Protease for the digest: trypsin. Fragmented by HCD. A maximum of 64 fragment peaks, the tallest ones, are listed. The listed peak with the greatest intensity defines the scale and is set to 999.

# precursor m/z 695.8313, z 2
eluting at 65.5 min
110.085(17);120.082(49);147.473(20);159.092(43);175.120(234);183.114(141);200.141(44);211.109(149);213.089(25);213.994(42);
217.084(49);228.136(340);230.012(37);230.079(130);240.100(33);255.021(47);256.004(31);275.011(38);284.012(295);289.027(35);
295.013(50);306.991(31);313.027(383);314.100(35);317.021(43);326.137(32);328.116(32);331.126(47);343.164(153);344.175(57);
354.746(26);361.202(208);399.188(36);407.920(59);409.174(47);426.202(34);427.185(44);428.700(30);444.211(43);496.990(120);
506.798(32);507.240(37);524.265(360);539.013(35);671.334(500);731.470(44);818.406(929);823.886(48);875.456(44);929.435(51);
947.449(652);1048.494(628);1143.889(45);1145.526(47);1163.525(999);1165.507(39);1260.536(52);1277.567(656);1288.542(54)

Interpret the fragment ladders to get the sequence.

In neutral form, the 2+ precursor at m/z 695.8313 has a mass of 1389.648 Da.

Take water plus a proton (19.018) as the start and read the y series from the C-terminus:
y1 175.120: +156.102 = R
y2 361.202: +186.082 = W
y3 524.265: +163.063 = Y
y4 671.334: +147.069 = F
y5 818.406: +147.072 = F
y6 947.449: +129.043 = E
y7 1048.494: +101.045 = T
y8 1163.525: +115.031 = D
y9 1277.567: +114.042 = N
What remains between the final y ion and the whole peptide (MH+)? 113.09 = L/I

b ladder (N-terminus first), start = proton (1.007):
b2 228.136: +227.129 = tentatively A + R, or L/I + N, or Q + V, order unknown
b3 343.164: +115.028 = D
b4 444.211: +101.047 = T

The assignment is INDTEFFYWR, and calculation gives its mass as 1389.635 Da. The ladders do not distinguish L from I.

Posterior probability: 99%
Ion assignments: 120.08 imm(F); 159.09 imm(W); 175.12 y1; 200.14 a2; 211.11 b2-NH3; 217.08 int. DT; 228.14 b2; 230.08 int. ND; 326.14 b3-NH3; 331.13 int. NDT; 343.16 b3; 344.18 y2-NH3; 361.20 y2; 426.20 b4-H2O; 427.19 b4-NH3; 444.21 b4; 507.24 y3-NH3; 524.27 y3; 671.33 y4; 818.41 y5; 929.44 y6-H2O; 947.45 y6; 1048.49 y7; 1163.53 y8; 1260.54 y9-NH3; 1277.57 y9